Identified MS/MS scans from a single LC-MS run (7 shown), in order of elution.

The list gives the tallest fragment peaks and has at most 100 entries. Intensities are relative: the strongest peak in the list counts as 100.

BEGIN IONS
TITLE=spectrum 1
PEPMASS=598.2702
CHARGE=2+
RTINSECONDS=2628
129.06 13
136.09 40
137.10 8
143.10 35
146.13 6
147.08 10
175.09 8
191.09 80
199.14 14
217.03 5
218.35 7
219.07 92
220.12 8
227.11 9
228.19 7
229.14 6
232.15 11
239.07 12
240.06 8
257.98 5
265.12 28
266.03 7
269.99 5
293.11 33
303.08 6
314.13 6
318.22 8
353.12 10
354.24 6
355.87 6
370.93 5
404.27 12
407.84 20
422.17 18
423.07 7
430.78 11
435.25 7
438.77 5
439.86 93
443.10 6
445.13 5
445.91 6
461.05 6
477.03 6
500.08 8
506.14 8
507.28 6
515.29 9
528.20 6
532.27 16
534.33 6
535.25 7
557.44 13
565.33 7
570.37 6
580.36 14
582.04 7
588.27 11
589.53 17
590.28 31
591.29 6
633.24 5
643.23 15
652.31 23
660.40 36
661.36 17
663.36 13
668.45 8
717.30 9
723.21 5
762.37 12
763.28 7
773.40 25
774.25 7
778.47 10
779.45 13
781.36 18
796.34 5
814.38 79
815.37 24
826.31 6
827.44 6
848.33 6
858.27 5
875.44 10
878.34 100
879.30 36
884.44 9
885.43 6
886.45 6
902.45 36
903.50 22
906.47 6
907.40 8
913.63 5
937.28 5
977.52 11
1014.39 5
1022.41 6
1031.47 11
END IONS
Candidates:
* SMVPESM(ox)EAAK - 99%
PTMs: oxidation on M7 | Calculated mass: 1194.5261 Da | From protein: Oleosin (LOC101258512, A0A3Q7F876)
Explained peaks:
129.06	y1-H2O
147.08	y1
191.09	a2
218.35	y2
219.07	b2
318.22	b3
439.86	y8(2+)
565.33	y5
589.53	precursor-H2O(2+)
652.31	y6
778.47	b7
781.36	y7
878.34	y8
879.30	y8 13C
907.40	b8
977.52	y9
1031.47	b10-H2O

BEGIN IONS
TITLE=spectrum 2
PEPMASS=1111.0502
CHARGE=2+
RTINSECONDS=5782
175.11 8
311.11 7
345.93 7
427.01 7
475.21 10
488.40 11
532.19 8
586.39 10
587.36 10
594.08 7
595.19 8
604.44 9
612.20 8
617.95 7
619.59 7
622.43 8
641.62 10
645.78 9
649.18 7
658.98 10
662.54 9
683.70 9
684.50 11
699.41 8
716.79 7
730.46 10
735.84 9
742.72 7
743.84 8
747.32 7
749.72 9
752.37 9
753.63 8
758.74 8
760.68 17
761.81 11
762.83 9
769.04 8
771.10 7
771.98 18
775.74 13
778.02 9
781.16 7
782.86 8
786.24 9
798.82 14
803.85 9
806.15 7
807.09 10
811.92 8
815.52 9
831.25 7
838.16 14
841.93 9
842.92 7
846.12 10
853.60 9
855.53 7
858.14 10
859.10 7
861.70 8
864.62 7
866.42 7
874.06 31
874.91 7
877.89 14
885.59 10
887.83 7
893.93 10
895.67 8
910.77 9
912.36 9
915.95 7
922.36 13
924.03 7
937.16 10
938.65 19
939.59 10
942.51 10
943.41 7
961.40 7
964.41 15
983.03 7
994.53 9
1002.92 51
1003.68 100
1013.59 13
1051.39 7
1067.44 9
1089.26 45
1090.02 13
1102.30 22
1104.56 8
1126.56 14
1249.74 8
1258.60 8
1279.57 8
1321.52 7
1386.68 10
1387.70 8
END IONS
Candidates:
* TDEEFGREMLAGSNPVLISR - 99%
PTMs: none | Calculated mass: 2220.0845 Da
Explained peaks:
175.11	y1
475.21	b4
488.40	y4
587.36	y5
684.50	y6
771.98	y14(2+)
874.06	y16(2+)
885.59	y8
938.65	y17(2+)
942.51	y9
943.41	y9 13C
964.41	b8
1002.92	y18(2+)
1013.59	y10
1067.44	a9
1102.30	precursor-H2O(2+)
1126.56	y11
1279.57	b11
1386.68	y13
1387.70	y13 13C

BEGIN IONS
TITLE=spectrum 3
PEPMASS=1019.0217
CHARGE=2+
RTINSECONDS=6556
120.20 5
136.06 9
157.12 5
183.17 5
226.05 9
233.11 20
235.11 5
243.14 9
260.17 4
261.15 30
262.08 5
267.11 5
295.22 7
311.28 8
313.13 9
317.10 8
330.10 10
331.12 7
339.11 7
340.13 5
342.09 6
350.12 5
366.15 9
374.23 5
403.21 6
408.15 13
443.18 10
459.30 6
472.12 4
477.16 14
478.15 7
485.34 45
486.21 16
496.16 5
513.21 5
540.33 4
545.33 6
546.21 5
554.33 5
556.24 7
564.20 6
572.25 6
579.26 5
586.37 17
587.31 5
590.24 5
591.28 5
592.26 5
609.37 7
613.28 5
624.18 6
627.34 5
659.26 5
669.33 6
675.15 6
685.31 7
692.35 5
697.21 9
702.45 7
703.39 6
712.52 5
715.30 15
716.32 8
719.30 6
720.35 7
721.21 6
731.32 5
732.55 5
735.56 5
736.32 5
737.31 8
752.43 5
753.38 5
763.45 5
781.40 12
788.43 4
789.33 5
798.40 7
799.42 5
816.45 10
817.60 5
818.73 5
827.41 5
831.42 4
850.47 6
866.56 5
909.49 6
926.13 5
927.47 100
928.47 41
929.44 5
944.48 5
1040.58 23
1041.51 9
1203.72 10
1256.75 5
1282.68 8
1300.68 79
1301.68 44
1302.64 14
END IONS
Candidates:
* IFFSNQPYLPDETPAGLK - 99%
PTMs: none | Calculated mass: 2036.0255 Da | From protein: Lipoxygenase (loxD, A0A3Q7FWG1)
Explained peaks:
120.20	immonium F
136.06	immonium Y
233.11	a2
243.14	b2-H2O or y2-NH3
260.17	y2
261.15	b2
317.10	y3
408.15	b3
477.16	b4-H2O
485.34	y5
486.21	y5 13C
586.37	y6
587.31	y6 13C
592.26	b5-NH3
609.37	b5
715.30	y7
716.32	y7 13C
719.30	b6-H2O
720.35	b6-NH3
737.31	b6
816.45	b7-H2O
817.60	b7-H2O 13C
909.49	y9-H2O
927.47	y9
928.47	y9 13C
1040.58	y10
1041.51	y10 13C
1203.72	y11
1282.68	y12-H2O
1300.68	y12
1301.68	y12 13C

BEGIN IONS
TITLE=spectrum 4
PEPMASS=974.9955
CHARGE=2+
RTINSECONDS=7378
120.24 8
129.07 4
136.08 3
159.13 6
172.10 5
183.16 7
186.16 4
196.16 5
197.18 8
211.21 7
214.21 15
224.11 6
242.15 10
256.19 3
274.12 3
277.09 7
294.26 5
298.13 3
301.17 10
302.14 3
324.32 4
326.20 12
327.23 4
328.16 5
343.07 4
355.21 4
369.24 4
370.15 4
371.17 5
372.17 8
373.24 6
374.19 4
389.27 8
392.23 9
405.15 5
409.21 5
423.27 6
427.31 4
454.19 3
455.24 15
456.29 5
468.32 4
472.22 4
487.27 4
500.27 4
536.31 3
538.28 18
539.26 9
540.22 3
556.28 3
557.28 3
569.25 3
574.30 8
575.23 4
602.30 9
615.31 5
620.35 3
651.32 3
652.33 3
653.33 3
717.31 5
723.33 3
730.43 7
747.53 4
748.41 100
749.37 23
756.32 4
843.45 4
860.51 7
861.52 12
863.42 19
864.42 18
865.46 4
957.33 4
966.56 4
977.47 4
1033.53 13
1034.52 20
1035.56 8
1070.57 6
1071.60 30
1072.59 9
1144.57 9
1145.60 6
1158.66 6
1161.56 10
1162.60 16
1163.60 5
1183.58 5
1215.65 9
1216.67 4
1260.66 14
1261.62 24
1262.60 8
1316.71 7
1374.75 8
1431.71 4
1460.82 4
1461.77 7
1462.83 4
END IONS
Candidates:
* QLFEDTGSPLIPLDEFK - 99%
PTMs: none | Calculated mass: 1947.9830 Da | From protein: UspA domain-containing protein (LOC101265425, A0A3Q7FXR6)
Explained peaks:
120.24	immonium F
129.07	y1-H2O
214.21	a2
224.11	b2-H2O
242.15	b2
294.26	y2
371.17	b3-H2O
372.17	b3-NH3
389.27	b3
405.15	y3-H2O
423.27	y3
500.27	b4-H2O
536.31	y9(2+)
538.28	y4
615.31	b5-H2O
651.32	y5
717.31	b6-NH3
730.43	y6-H2O
748.41	y6
749.37	y6 13C
843.45	y7-H2O
861.52	y7
1070.57	b10-H2O
1071.60	y9
1072.59	y9 13C
1158.66	y10
1183.58	b11-H2O
1215.65	y11
1216.67	y11 13C
1316.71	y12
1431.71	y13

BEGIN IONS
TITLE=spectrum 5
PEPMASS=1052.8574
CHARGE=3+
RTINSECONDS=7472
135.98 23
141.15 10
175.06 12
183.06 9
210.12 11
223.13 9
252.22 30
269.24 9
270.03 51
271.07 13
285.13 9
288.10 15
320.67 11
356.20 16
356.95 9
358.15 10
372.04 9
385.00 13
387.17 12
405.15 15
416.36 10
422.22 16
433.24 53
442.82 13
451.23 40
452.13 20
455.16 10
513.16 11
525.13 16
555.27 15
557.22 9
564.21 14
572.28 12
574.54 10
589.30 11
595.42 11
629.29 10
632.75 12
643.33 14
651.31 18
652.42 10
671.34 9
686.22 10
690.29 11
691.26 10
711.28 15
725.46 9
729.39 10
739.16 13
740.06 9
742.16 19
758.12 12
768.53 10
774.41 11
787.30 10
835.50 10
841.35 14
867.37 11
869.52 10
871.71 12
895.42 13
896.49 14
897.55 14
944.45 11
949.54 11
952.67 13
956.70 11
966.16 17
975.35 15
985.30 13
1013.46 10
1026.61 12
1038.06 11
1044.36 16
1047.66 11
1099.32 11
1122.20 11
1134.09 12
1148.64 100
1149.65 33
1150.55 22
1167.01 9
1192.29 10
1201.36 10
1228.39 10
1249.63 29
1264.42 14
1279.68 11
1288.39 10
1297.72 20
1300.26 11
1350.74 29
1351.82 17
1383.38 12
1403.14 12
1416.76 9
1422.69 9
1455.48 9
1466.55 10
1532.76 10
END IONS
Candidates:
* (ac)-ASSYLPATTDSLAQASEATTPSEAISILYR - 90%
PTMs: acetylation on the N-terminus | Calculated mass: 3155.5510 Da | From protein: SEC7 domain-containing protein (A0A3Q7GH03)
Explained peaks:
135.98	immonium Y
175.06	y1
183.06	b2-H2O
270.03	b3-H2O
288.10	b3
433.24	y3-H2O
451.23	y3 or b4
564.21	b5 or y4
643.33	b6-H2O
651.31	y5
652.42	y5 13C
835.50	y7
1148.64	y10
1149.65	y10 13C
1249.63	y11 or b12
1350.74	y12
1351.82	y12 13C
1532.76	y14-H2O

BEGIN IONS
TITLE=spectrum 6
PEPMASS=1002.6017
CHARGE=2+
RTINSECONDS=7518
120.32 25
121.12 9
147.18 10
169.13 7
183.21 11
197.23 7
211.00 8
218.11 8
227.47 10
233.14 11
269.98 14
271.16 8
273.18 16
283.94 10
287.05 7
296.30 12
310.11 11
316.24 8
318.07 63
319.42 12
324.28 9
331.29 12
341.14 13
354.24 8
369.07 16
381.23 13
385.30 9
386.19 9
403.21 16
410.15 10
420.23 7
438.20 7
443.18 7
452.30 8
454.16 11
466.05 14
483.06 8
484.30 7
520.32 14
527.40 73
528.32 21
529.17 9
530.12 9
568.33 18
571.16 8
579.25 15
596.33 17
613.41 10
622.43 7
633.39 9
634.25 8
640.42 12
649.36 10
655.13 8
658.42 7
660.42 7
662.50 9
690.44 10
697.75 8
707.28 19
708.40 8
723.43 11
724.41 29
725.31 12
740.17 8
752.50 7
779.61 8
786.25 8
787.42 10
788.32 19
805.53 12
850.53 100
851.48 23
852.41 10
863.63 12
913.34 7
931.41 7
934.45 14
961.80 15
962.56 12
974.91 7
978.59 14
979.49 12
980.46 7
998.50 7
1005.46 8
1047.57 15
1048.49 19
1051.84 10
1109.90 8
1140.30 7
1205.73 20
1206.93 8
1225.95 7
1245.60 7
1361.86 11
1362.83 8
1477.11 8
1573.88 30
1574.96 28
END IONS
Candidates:
* LGFIPDGVNLQPILPVLAK - 99%
PTMs: none | Calculated mass: 2003.1819 Da | From protein: Protein kinase domain-containing protein (LOC101257407, A0A3Q7I9S2)
Explained peaks:
147.18	y1
218.11	y2
318.07	b3
331.29	y3
403.21	a4
527.40	y5
528.32	b5
529.17	b5 13C
622.43	y6-H2O
640.42	y6
787.42	y15(2+)
850.53	y8
851.48	y8 13C
913.34	b9
978.59	y9
998.50	a10
1205.73	y11
1206.93	y11 13C
1361.86	y13
1362.83	y13 13C
1573.88	y15

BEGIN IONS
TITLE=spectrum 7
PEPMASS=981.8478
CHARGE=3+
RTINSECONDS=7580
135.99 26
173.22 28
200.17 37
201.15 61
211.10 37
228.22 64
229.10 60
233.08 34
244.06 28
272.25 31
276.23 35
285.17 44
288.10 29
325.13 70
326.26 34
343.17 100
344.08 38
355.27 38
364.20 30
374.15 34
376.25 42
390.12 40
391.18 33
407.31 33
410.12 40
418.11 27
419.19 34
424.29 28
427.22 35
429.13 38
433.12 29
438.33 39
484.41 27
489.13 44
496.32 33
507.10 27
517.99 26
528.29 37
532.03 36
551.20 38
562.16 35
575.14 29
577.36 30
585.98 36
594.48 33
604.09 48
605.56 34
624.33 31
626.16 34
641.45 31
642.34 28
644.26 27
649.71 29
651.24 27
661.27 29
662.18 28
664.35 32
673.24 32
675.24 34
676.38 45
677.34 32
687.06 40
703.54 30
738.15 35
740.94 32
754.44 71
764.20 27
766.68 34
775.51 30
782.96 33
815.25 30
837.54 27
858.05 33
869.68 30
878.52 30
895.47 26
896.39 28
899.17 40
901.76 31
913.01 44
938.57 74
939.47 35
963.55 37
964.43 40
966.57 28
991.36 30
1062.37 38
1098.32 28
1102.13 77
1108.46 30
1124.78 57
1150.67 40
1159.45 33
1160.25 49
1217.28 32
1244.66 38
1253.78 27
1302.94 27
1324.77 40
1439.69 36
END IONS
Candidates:
* EVNIGIDPYEVFQDAEWALLIGAKPR - 99%
PTMs: none | Calculated mass: 2942.5178 Da | From protein: Malate dehydrogenase [NADP], chloroplastic (mdh, Q5NE17)
Explained peaks:
135.99	immonium Y
201.15	a2
211.10	b2-H2O
272.25	y2
343.17	b3
528.29	y5
641.45	y6
754.44	y7
775.51	y14-H2O(2+)
858.05	y15(2+)
938.57	y9
939.47	y9 13C
1102.13	y19(2+)
1124.78	y10
1159.45	y20(2+)
1244.66	y22(2+)
1253.78	y11
1324.77	y12
1439.69	y13

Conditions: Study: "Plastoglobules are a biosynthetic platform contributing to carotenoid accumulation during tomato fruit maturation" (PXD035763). Biological source: Solanum lycopersicum. Sample details: strain: Micro-Tom; material: fruit plastoglobules. Protein digestion was performed with trypsin. These spectra were measured on Orbitrap Exploris 480. Fragment masses are of low resolution, good to about 0.5 m/z.